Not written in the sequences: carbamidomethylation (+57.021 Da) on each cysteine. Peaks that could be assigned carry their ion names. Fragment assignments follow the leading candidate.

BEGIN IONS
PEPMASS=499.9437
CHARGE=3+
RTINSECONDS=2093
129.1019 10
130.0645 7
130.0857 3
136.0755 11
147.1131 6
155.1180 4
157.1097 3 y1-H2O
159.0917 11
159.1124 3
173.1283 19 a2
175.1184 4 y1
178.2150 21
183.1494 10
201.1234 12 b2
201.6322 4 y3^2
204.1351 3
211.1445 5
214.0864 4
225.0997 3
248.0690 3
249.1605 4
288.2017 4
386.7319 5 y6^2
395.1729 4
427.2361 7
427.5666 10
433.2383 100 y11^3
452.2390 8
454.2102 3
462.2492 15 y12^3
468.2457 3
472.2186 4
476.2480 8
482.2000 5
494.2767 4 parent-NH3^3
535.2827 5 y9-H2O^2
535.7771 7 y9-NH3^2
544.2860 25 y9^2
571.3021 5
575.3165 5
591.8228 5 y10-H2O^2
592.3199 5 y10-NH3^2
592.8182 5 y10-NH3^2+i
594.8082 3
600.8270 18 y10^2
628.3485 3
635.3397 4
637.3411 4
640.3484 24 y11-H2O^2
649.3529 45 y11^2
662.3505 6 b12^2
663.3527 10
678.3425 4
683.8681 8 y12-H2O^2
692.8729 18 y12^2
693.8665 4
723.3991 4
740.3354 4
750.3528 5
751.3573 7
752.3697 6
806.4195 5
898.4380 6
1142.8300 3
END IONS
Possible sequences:
1. LSPLGEEVRDRAR [0.99]
Elemental formula: C62H108N22O21
From protein: Apolipoprotein A-I (APOA1, F7FQM7)
Residues: 165-177
Organism: Macaca mulatta

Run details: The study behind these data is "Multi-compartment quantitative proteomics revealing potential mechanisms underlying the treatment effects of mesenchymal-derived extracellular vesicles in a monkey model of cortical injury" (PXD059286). organism=Macaca mulatta. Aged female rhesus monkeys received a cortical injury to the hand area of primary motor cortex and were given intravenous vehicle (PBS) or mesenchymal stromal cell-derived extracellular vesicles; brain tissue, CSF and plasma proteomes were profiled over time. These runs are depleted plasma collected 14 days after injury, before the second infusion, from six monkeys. Digestion of the proteins employed trypsin. The fragmentation method was HCD, and the measurements were made on Orbitrap Fusion Lumos.